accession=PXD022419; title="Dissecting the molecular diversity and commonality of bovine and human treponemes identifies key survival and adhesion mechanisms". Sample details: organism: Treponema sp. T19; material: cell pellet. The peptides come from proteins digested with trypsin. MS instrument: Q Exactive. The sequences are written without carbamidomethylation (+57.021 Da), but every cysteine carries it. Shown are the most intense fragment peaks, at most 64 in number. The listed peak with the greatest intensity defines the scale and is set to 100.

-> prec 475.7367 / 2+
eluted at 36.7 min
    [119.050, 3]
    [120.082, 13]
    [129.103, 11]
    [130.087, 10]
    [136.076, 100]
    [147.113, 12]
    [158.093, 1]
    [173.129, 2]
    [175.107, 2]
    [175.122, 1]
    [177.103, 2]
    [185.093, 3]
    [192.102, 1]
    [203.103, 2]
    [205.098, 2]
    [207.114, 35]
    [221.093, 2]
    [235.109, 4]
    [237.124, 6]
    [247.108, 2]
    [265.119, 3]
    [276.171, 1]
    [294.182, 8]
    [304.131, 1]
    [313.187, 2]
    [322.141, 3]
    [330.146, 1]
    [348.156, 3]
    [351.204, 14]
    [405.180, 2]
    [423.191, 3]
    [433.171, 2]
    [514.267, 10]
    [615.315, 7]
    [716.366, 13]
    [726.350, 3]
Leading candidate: AYTTYGFK
Probability: 99%
PTMs: none
Calculated mass: 949.4545 Da
Mass error: +4.5 ppm
Explained intensity: 92%
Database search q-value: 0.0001
Protein match: Dihydropyrimidinase (HMPREF9195_02030, A0AA87TE55)
Observed mass: 949.459 Da
Labelled peaks:
  136.076 imm Y
  207.114 a2
  351.204 y3
  716.366 y6
  120.082 imm F
  147.113 y1
  129.103 y1-H2O
  514.267 y4
  130.087 y1-NH3
  294.182 y2
  615.315 y5
  237.124 internal YT-CO
  235.109 b2
  322.141 internal TYG
  265.119 internal YT
  423.191 internal TTYG
  185.093 internal TT-H2O
  221.093 internal YG
  175.107 internal TT-CO
  177.103 internal GF-CO
  205.098 internal GF
  203.103 internal TT
  247.108 internal YT-H2O
  304.131 internal TYG-H2O
  276.171 y2-H2O